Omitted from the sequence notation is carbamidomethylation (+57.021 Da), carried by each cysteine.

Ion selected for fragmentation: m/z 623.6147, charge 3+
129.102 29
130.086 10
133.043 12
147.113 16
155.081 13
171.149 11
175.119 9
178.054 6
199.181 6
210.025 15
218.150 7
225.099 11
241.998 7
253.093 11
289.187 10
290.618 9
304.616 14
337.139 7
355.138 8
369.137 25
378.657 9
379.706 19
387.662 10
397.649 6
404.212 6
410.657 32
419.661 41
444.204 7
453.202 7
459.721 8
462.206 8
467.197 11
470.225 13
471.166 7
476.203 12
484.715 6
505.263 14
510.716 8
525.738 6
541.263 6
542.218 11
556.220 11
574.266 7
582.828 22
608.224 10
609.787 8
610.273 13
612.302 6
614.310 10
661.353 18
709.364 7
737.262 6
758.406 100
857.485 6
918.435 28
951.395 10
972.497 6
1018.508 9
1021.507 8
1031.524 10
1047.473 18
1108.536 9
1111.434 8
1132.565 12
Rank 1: HDAM[Oxidation]HETLCPGVTDAAK
Match confidence: 0.99
Mods: oxidation on M4; Theoretical neutral mass: 1867.8193 Da; Error: +1.6 ppm; Explained intensity: 65%; Species: Homo sapiens; Order not fixed by the main ion series: H1-D2, A3-M4, G11-V12
Identified fragments:
129.102 29 y1-18
130.086 10 y1-17
133.043 12 Imm-C(cam)
147.113 16 y1
155.081 13 PG internal
171.149 11 n/a
175.119 9 n/a
178.054 6 n/a
199.181 6 n/a
210.025 15 n/a
218.150 7 y2
225.099 11 a2
241.998 7 n/a
253.093 11 b2
289.187 10 y3
290.618 9 n/a
304.616 14 b5^2+
337.139 7 n/a
355.138 8 n/a
369.137 25 b6^2+
378.657 9 n/a
379.706 19 y8^2+
387.662 10 n/a
397.649 6 n/a
404.212 6 y4
410.657 32 b7-18^2+
419.661 41 b7^2+
444.204 7 n/a
453.202 7 n/a
459.721 8 y9^2+
462.206 8 n/a
467.197 11 b8-18^2+
470.225 13 PGVTD internal
471.166 7 b4
476.203 12 b8^2+
484.715 6 n/a
505.263 14 y5
510.716 8 n/a
525.738 6 n/a
541.263 6 PGVTDA internal
542.218 11 n/a
556.220 11 b9^2+
574.266 7 n/a
582.828 22 n/a
608.224 10 b5
609.787 8 n/a
610.273 13 n/a
612.302 6 n/a
614.310 10 n/a
661.353 18 y7
709.364 7 n/a
737.262 6 b6
758.406 100 y8
857.485 6 n/a
918.435 28 y9
951.395 10 b8
972.497 6 n/a
1018.508 9 n/a
1021.507 8 n/a
1031.524 10 y10
1047.473 18 n/a
1108.536 9 n/a
1111.434 8 b9
1132.565 12 y11

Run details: Origin (species): Homo sapiens. The experiment used HCD for fragmentation.